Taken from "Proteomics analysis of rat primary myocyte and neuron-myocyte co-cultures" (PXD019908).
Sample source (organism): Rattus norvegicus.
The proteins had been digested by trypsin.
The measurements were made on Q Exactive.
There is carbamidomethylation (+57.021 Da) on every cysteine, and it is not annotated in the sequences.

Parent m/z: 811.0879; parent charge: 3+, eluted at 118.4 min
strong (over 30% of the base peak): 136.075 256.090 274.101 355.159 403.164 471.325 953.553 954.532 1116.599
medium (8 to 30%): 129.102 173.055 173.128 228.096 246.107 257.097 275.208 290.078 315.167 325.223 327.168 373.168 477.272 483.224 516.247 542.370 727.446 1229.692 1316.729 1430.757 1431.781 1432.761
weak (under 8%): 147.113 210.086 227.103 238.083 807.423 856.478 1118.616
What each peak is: 147.11 -> y(1); 275.21 -> y(2); 471.33 -> y(4); 542.37 -> y(5); 727.45 -> y(7); 856.48 -> y(8); 953.55 -> y(9); 477.27 -> y(9)^2; 1116.60 -> y(10); 1229.69 -> y(11); 1316.73 -> y(12); 1430.76 -> y(13); 173.06 -> b(2); 274.10 -> b(3); 373.17 -> b(4); 129.10 -> y(1)-H2O; 256.09 -> b(3)-H2O; 355.16 -> b(4)-H2O; 246.11 -> a(3); 227.10 -> int(PE); 290.08 -> int(CE); 315.17 -> int(INS); 325.22 -> int(PVK); 403.16 -> int(LCE); 516.25 -> int(LCEL); 136.08 -> immonium Y
Putative peptide: DGTVLCELINSLYPEGQAPVKK
Estimated probability: 0.99
Elemental formula: C107H175N27O35S; Mass error: -1.9 ppm; Matched intensity: 78%; Bonds covered: 14 of 21; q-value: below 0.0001; Protein match: Transgelin-2 (Tagln2, Q5XFX0); Location: 58-79; Organism: Rattus norvegicus; Neutral mass: 2430.242 Da